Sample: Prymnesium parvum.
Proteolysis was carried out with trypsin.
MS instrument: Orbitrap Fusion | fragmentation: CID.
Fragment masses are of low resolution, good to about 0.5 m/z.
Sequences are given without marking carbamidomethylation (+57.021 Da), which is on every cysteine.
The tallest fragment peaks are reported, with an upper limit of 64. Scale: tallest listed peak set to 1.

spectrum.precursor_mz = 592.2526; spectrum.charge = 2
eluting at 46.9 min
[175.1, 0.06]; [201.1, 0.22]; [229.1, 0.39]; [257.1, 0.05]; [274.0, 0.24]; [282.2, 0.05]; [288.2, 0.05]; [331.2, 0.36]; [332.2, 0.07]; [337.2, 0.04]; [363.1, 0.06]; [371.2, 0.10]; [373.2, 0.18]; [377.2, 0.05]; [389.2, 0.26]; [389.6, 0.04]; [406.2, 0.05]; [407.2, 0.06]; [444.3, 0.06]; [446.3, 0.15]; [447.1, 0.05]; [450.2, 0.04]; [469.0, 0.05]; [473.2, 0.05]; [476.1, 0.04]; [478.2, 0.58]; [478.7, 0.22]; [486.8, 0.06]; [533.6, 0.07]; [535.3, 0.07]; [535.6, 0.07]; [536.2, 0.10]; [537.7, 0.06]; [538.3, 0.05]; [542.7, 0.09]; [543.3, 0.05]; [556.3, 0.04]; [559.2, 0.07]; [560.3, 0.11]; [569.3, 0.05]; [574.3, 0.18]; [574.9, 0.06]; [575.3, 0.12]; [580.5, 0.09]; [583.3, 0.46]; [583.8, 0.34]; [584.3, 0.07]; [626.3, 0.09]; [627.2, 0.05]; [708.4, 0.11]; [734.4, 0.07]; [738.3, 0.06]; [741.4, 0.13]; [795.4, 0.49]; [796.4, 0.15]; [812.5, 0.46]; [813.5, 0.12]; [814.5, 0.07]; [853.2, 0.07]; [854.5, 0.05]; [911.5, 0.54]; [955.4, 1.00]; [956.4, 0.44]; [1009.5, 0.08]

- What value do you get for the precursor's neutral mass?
  With 1.00728 as the proton mass, (m/z − 1.00728) × 2 = 1182.491 Da.

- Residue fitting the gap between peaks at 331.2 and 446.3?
  That is a gap of 115.1, so it matches aspartate (D) (residue mass 115.0).

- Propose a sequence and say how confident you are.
  VECSDFDGVR
Conf.: very high, 99%
Next best: none

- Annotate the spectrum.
  955.4 y8
478.2 y8++
795.4 y7
583.3 parent-H2O++
956.4 y8 isotope
229.1 b2
331.2 y3
389.2 b3
201.1 a2
446.3 y4
796.4 y7 isotope
708.4 y6
371.2 b3-H2O
542.7 y9++
1009.5 b9
853.2 b7
175.1 y1
738.3 b6
257.1 y2-NH3
447.1 y4 isotope
476.1 b4

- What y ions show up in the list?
  y1, y3, y4, y6, y7, y8 and y9.

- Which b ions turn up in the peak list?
  b2, b3, b4, b6, b7 and b9.

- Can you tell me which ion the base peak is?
  That peak, m/z 955.4, is y8: the last 8 residues (CSDFDGVR), charge 1+.

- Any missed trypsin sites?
  No, none.